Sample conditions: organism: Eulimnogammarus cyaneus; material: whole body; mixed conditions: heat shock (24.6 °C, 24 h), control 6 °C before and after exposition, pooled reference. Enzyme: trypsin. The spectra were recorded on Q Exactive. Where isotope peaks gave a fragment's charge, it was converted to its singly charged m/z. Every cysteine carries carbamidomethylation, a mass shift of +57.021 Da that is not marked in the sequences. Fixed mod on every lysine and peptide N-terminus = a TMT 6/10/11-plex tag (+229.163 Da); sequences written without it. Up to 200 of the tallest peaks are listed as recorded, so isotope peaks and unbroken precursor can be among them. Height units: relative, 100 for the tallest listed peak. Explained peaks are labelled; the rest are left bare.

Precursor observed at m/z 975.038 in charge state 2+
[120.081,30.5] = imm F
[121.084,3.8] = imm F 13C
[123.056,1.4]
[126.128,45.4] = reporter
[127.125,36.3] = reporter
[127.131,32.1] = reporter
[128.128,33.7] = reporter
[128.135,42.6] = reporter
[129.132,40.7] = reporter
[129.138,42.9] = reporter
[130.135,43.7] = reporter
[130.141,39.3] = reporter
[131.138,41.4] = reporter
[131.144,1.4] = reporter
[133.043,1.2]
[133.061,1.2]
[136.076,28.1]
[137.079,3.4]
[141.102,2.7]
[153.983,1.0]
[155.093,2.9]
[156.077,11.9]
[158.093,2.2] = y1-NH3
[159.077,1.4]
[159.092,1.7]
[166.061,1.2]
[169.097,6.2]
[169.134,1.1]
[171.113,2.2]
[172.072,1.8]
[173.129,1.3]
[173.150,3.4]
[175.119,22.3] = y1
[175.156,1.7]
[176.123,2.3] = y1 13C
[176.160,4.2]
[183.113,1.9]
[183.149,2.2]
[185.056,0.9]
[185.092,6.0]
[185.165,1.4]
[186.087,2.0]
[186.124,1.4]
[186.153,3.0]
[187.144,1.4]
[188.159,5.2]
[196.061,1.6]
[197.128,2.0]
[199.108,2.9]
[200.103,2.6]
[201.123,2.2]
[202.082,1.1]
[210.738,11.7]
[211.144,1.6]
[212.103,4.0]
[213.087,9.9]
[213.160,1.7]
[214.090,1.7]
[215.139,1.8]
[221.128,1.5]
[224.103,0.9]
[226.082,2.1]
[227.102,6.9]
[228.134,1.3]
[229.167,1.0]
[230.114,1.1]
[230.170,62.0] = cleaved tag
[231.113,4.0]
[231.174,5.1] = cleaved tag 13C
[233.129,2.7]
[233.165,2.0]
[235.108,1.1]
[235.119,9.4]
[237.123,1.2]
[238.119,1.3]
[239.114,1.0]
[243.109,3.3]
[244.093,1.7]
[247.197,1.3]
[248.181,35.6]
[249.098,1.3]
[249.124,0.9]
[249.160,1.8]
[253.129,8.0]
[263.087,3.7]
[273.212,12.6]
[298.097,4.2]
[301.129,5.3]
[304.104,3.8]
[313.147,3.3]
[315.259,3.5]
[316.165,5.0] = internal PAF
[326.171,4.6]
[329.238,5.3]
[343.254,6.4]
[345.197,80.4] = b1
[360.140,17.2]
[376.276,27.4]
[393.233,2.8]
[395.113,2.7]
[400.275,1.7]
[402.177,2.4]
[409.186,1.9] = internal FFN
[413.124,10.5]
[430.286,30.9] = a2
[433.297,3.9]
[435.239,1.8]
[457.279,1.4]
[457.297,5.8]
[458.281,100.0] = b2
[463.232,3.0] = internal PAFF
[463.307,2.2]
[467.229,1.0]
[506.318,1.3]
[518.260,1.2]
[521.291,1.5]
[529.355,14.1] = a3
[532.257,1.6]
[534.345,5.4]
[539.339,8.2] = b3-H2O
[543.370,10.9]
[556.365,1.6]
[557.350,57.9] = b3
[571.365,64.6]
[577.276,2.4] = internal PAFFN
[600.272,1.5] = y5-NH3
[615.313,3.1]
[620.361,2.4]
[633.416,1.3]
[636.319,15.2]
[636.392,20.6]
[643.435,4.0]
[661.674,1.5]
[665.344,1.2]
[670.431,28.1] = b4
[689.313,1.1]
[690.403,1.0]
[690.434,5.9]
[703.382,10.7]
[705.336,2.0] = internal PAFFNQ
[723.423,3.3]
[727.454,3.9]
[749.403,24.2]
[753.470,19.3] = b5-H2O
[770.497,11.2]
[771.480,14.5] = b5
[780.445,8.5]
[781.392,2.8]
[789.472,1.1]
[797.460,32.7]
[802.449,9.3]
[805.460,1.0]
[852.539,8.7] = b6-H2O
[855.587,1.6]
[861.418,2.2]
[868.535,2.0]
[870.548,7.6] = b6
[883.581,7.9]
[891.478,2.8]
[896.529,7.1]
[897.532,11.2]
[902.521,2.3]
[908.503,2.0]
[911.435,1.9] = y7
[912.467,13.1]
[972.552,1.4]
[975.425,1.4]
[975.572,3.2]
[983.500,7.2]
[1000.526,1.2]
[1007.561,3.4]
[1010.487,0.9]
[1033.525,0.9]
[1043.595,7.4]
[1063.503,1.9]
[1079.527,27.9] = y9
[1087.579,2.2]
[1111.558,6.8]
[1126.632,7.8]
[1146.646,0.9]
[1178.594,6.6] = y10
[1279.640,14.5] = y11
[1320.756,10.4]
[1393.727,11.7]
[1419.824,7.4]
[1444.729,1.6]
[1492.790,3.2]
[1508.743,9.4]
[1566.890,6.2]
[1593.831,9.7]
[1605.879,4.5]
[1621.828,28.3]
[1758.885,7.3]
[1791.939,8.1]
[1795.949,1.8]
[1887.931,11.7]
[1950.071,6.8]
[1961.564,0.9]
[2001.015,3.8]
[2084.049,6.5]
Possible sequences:
1) DLVITVPAFFNQAER (prob. 0.99)
Mods: only the fixed ones
Elemental formula: C87[13C]4H142N21[15N]O25
Backbone bonds with an ion: 8 of 14
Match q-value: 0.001
Residues the ladder does not order: P7-A8, F9-E14